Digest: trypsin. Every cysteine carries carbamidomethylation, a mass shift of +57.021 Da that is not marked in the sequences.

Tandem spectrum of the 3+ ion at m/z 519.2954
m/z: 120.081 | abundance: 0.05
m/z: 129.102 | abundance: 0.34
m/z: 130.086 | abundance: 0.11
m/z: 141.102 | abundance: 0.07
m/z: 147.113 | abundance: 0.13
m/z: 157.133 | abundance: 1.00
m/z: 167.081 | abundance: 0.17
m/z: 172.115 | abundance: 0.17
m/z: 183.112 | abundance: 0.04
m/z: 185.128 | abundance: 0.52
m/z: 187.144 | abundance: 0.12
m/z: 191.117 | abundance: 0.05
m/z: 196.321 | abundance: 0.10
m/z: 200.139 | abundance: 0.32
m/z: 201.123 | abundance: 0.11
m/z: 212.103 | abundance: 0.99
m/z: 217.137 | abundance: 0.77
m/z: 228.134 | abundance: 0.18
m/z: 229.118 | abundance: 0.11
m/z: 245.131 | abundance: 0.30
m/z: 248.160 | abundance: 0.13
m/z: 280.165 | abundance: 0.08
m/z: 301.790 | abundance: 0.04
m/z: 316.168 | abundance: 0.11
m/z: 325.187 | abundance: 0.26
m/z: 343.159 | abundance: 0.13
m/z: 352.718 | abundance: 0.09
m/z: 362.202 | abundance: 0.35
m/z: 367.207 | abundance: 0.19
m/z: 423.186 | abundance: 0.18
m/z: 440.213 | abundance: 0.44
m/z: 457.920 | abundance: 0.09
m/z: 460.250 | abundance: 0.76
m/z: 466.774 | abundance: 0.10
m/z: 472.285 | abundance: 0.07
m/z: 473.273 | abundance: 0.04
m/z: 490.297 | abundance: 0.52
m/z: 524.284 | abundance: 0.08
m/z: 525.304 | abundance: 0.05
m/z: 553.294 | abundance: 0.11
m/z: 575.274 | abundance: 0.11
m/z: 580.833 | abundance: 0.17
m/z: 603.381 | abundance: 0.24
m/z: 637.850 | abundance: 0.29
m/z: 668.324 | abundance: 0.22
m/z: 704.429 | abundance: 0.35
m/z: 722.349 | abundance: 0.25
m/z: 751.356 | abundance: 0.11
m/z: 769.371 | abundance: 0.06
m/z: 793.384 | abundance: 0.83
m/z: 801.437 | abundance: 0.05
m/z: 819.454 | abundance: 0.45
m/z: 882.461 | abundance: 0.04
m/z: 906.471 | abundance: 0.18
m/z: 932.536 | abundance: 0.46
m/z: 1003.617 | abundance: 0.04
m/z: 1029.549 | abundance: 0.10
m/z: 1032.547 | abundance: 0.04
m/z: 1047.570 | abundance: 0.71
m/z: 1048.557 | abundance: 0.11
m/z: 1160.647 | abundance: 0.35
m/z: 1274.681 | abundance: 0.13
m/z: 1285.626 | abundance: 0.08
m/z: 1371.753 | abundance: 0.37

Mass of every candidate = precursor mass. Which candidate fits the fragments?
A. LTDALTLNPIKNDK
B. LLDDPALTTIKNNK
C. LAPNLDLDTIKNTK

Best fit: C

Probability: 99%
Annotated peaks: 147.113 [y1 +K], 248.160 [y2 +T], 362.202 [y3 +N], 490.297 [y4 +K], 603.381 [y5 +I], 704.429 [y6 +T], 352.718 [y6++], 819.454 [y7 +D], 932.536 [y8 +L], 466.774 [y8++], 1047.570 [y9 +D], 524.284 [y9++], 1160.647 [y10 +L], 580.833 [y10++], 1274.681 [y11 +N], 637.850 [y11++], 1371.753 [y12 +P], 457.920 [y12+++], 185.128 [b2 +LA], 129.102 [y1-H2O], 130.086 [y1-NH3], 472.285 [y4-H2O], 473.273 [y4-NH3], 801.437 [y7-H2O], 1029.549 [y9-H2O], 1048.557 [b10-H2O], 157.133 [a2], 200.139 [int. NL-CO], 201.123 [int. LD-CO], 212.103 [int. PN], 228.134 [int. NL], 229.118 [int. LD], 325.187 [int. PNL], 343.159 [int. NLD], 440.213 [int. PNLD], 553.294 [int. PNLDL], 668.324 [int. PNLDLD]
Likely interfering peptide: MLAFDPTSR, 2+, precursor 519.26. Ions: 245.131 [b2], 316.168 [b3], 460.250 [y4], 575.274 [y5], 722.349 [y6], 793.384 [y7], 906.471 [y8]